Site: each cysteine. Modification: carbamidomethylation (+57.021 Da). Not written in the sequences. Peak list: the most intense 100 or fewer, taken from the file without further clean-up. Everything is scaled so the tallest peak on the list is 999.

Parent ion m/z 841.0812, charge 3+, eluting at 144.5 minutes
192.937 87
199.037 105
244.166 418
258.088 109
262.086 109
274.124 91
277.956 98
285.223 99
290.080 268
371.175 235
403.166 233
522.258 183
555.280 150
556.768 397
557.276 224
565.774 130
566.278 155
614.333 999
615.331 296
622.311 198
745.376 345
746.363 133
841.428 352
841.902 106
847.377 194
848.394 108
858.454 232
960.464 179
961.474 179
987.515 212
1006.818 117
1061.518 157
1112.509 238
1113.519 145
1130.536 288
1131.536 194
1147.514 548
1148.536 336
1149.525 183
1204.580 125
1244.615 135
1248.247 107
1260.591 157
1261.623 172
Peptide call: SPQELYELTSLICELMPCLPK [very high, 98%]
Modified residues: only the fixed ones
Calculated mass: 2520.2314 Da
Mass error: -3.8 ppm
Share of listed intensity explained: 65%
Bonds covered: 12 of 20
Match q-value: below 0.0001
Protein: E3 ubiquitin-protein ligase (Trip12, A0A9J7JCS4)
Protein's organism: Cricetulus griseus
Residues whose order the peaks leave open: S1-L5, Y6-E7, P17-L19, P20-K21
Peaks accounted for: y(2) (244.17) | int. PC (258.09) | int. CE-CO (262.09) | int. IC (274.12) | int. CE (290.08) | int. PCL (371.18) | int. ICE (403.17) | b(5) (555.28) | y(5) (614.33) | y(5)+i (615.33) | y(6) (745.38) | b(7) (847.38) | y(7) (858.45) | b(8) (960.46) | b(8)+i (961.47) | y(8) (987.52) | b(9) (1061.52) | b(10)-H2O (1130.54) | b(10)-H2O+i (1131.54) | y(9) (1147.51) | b(10) (1148.54) | b(11)-NH3 (1244.62) | y(10) (1260.59) | b(11) (1261.62)

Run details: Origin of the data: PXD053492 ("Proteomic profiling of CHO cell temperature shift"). Sampled organism(s): Cricetulus griseus. Sample conditions: strain: CHO-K1 (monoclonal antibody producing); material: cells; medium: SFM-II; treatment: temperature shift to 31 °C. Protein cleavage by trypsin. These are HCD spectra acquired on Orbitrap Eclipse.